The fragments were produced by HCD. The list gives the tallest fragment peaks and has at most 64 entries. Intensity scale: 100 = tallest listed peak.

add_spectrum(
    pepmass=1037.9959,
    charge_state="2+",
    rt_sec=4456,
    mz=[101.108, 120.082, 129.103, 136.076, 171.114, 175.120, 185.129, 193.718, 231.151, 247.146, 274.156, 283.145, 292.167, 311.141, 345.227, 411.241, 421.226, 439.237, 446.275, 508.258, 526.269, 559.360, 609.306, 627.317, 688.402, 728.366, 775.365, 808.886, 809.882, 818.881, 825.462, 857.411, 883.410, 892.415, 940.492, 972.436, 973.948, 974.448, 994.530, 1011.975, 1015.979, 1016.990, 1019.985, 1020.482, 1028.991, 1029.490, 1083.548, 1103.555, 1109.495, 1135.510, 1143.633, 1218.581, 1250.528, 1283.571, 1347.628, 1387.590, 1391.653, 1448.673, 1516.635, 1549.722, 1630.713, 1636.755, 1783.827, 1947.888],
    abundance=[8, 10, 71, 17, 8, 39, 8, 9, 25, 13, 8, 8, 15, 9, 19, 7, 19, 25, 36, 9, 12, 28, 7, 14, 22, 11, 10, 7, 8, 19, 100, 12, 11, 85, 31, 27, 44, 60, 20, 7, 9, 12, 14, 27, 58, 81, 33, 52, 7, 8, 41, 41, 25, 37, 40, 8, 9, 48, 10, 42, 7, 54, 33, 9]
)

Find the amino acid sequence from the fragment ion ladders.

Precursor record: m/z 1037.9959 | charge 2+ | neutral mass 2073.977 Da.

In the y series, reading runs from the C-terminus and begins at water plus a proton (19.018):
y1 175.120: +156.102 = R
y3 345.227: +170.107 = a gap (could be A + V, or G + L/I, in either order)
y4 446.275: +101.048 = T
y5 559.360: +113.085 = L/I
y6 688.402: +129.042 = E
y7 825.462: +137.060 = H
y8 940.492: +115.030 = D
y9 1103.555: +163.063 = Y
y10 1218.581: +115.026 = D
y11 1347.628: +129.047 = E
y12 1448.673: +101.045 = T
y13 1549.722: +101.049 = T
y14 1636.755: +87.033 = S
y15 1783.827: +147.072 = F
Last y ion to MH+: 291.16 = a gap (could be K + Y, in either order)

Stepping through the b ions from the N-terminus, beginning from a proton (1.007):
b2 292.167: +291.160 = a gap (could be K + Y, in either order)
b3 439.237: +147.070 = F
b4 526.269: +87.032 = S
b5 627.317: +101.048 = T
b6 728.366: +101.049 = T
b7 857.411: +129.045 = E
b8 972.436: +115.025 = D
b9 1135.510: +163.074 = Y
b10 1250.528: +115.018 = D
b11 1387.590: +137.062 = H
b12 1516.635: +129.045 = E

That gives [291.160 Da]FSTTEDYDHELT[170.107 Da]R; these steps do not settle the rest. Read L as L or I.

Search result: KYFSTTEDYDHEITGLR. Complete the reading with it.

KY accounts for the 291.160 gap (calc. 291.158).
GL accounts for the 170.107 gap (calc. 170.106).
Its calculated mass is 2073.964 Da, and the precursor gives 2073.977.

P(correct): 0.99
Matched peaks:
a1: 101.108
immonium F: 120.082
immonium Y: 136.076
internal GL: 171.114
y1: 175.120
b2-H2O: 274.156
internal YF-CO: 283.145
b2: 292.167
internal YF: 311.141
y3: 345.227
a3: 411.241
b3-H2O: 421.226
b3: 439.237
y4: 446.275
b4-H2O: 508.258
b4: 526.269
y5: 559.360
b5-H2O: 609.306
b5: 627.317
y6: 688.402
b6: 728.366
y13(2+): 775.365
y14-H2O(2+): 809.882
y14(2+): 818.881
y7: 825.462
b7: 857.411
y15-H2O(2+): 883.410
y15(2+): 892.415
y8: 940.492
b8: 972.436
y16(2+): 973.948
y16(2+)+i: 974.448
p-H2O(2+): 1028.991
p-NH3(2+): 1029.490
y9: 1103.555
b9: 1135.510
y10: 1218.581
b10: 1250.528
y11: 1347.628
b11: 1387.590
y12: 1448.673
b12: 1516.635
y13: 1549.722
y14: 1636.755
y15: 1783.827